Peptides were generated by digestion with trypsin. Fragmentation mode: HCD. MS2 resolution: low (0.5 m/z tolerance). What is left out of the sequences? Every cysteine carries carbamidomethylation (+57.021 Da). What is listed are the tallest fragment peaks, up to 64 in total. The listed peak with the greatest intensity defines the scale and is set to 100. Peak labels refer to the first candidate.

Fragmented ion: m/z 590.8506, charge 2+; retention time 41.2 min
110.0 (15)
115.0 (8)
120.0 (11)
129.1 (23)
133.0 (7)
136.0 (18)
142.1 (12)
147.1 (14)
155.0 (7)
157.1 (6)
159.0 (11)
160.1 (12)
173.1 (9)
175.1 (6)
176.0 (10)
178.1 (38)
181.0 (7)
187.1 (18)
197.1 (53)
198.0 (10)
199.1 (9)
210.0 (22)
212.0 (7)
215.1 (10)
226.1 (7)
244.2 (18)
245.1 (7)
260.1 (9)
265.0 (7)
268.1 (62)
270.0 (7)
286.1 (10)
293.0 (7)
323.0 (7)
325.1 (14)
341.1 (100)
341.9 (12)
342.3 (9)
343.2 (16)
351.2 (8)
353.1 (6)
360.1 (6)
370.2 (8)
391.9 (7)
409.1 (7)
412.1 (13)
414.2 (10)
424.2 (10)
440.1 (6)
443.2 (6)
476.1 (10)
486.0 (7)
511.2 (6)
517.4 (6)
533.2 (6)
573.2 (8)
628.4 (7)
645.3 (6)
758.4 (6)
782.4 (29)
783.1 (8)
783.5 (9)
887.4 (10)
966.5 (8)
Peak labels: 147.1 (y1 +K), 244.2 (y2 +P), 341.1 (y3 +P), 440.1 (y4 +V), 628.4 (y6 +ST), 343.2 (y7^2+ +G), 782.4 (y8 +P), 391.9 (y8^2+), 966.5 (y10 +AL), 215.1 (b2 +IT), 286.1 (b3 +A), 129.1 (y1-18), 226.1 (y2-18), 197.1 (b2-18), 268.1 (b3-18), 187.1 (a2)
Top hit: ITALPGSTVPPK
Certainty: almost certain, 99%
Elemental formula: C54H93N13O16
Calculated mass: 1179.6863 Da
Precursor mass error: +0.3 ppm
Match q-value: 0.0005
Order not fixed by the main ion series: I1-T2, S7-T8